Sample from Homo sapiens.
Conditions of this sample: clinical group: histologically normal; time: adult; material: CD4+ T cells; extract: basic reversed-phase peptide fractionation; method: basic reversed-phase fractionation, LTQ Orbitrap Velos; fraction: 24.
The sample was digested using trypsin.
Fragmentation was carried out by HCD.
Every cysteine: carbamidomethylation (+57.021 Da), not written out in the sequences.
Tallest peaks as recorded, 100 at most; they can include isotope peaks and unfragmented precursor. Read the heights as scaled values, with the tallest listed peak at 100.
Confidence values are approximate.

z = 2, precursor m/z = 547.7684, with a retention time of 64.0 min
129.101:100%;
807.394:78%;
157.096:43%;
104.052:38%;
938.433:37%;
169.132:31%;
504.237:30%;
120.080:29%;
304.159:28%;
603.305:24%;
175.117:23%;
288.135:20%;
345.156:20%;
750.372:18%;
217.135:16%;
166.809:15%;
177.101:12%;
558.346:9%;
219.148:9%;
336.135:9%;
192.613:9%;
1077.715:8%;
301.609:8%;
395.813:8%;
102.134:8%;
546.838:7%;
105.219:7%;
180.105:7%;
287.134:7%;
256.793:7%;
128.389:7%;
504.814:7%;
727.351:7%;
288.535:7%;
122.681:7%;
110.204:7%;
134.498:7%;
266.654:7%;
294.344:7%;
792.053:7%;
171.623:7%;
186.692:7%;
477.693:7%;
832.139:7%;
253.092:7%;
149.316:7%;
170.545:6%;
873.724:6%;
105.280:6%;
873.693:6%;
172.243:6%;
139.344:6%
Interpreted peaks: y1 +R (175.117), y2 +E (304.159), y4 +AE (504.237), y5 +V (603.305), y6 +F (750.372), y7 +G (807.394), y8 +M (938.433), b1 +[+43.0058]-L (157.096), b2 +M (288.135), b3 +G (345.156), y2-NH3 (287.134), a1 (129.101), int MGF (336.135), immonium M (104.052), immonium F (120.080)
Candidate peptides:
- [+43.0058]-LMGFVAEER: 0.99
Matched intensity: 62%
Cleavages seen: 7 of 8
Protein: Uracil-DNA glycosylase (UNG, P13051)
Protein positions: 114-122
Precursor neutral mass: 1093.522 Da
Order taken from the database: A6-E7